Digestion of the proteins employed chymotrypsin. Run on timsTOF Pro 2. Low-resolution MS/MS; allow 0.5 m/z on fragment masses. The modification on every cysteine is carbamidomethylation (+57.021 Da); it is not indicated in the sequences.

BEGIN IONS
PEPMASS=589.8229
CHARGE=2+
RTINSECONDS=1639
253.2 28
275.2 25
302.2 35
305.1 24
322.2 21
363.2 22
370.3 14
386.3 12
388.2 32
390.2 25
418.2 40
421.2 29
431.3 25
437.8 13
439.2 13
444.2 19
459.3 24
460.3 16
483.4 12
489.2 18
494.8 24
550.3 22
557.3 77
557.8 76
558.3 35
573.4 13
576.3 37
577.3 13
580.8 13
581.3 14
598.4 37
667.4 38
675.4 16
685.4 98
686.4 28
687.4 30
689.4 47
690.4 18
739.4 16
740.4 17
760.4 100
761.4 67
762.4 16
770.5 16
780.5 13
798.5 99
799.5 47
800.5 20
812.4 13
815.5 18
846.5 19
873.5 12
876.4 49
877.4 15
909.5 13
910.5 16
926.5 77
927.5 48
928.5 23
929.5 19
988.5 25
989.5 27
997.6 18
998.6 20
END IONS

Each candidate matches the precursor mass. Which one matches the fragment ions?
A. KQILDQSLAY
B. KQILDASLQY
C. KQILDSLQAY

Option C: KQILDSLQAY.

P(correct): 99%
Identified fragments:
253.2,y2
363.2,y3-H2O
370.3,b3
483.4,b4
580.8,parent-H2O^2
598.4,b5
667.4,b6-H2O
685.4,b6
686.4,b6 iso1
780.5,b7-H2O
798.5,b7
799.5,b7 iso1
909.5,b8-NH3
926.5,b8
927.5,b8 iso1
997.6,b9